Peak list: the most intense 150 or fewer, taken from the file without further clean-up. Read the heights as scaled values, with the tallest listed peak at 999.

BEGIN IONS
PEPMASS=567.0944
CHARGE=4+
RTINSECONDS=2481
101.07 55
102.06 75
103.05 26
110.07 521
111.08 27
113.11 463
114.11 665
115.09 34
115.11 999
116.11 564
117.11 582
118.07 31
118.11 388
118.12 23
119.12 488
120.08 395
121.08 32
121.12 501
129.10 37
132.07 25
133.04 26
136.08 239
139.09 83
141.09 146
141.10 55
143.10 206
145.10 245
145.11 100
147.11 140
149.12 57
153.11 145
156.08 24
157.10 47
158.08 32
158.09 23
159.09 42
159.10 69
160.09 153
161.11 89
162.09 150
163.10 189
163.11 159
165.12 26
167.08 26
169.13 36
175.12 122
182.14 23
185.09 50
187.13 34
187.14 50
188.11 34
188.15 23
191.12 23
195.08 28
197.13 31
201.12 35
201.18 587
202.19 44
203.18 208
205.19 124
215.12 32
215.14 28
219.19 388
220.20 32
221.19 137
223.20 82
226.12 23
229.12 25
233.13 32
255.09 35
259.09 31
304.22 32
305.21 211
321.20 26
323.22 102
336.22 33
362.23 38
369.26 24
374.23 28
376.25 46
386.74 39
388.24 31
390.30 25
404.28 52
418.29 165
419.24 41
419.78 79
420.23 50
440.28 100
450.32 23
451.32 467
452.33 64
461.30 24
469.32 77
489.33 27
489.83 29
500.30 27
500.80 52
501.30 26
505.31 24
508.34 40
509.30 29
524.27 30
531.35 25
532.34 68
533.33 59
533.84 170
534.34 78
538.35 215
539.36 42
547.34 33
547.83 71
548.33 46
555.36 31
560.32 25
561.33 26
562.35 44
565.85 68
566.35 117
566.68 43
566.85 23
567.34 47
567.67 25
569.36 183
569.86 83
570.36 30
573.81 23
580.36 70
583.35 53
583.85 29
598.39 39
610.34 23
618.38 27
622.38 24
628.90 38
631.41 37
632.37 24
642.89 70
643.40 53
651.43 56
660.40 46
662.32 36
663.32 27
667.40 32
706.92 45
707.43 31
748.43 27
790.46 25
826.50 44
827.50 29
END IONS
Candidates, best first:
#1 (itraq8)-TK(itraq8)VEAFQTTISK(itraq8) | secure, 99%
Modifications: an iTRAQ 8-plex tag on the N-terminus, an iTRAQ 8-plex tag on K2 and an iTRAQ 8-plex tag on K12
Formula: C81[13C]21H173N24[15N]3O29
Calculated monoisotopic mass: 2264.3508 Da
Mass error: -1.0 ppm
Matched intensity: 44%
Cleavages seen: 9 of 11
Source protein: Proteasome activator complex subunit 2 (PSME2, Q9UL46)
Location: 155-166
Precursor neutral mass: 2264.348 Da
Order not fixed by the main ion series: T1-K2
Fragment annotation: 451.32 is y1 +K(itraq8), 538.35 is y2 +S, 651.43 is y3 +I, 419.78 is b2++ +(itraq8)-TK(itraq8), 469.32 is b3++ +V, 533.84 is b4++ +E, 569.36 is b5++ +A, 642.89 is b6++ +F, 706.92 is b7++ +Q, 748.43 is b8-H2O++, 101.07 is imm(Q), 102.06 is imm(E), 305.21 is intact tag, 113.11 is reporter, 114.11 is reporter, 115.11 is reporter, 116.11 is reporter, 117.11 is reporter, 118.11 is reporter, 118.12 is reporter, 119.12 is reporter, 121.12 is reporter, 534.34 is b4++ isotope, 539.36 is y2 isotope, 569.86 is b5++ isotope, 570.36 is b5++ 2nd isotope, 643.40 is b6++ isotope, 707.43 is b7++ isotope

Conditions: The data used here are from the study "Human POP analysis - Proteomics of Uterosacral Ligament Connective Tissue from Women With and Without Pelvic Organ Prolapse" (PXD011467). Organism(s): Homo sapiens. Sample conditions: material: uterosacral ligament connective tissue. The protein sample was treated with trypsin for digestion. Mass spectrometer used: Q Exactive.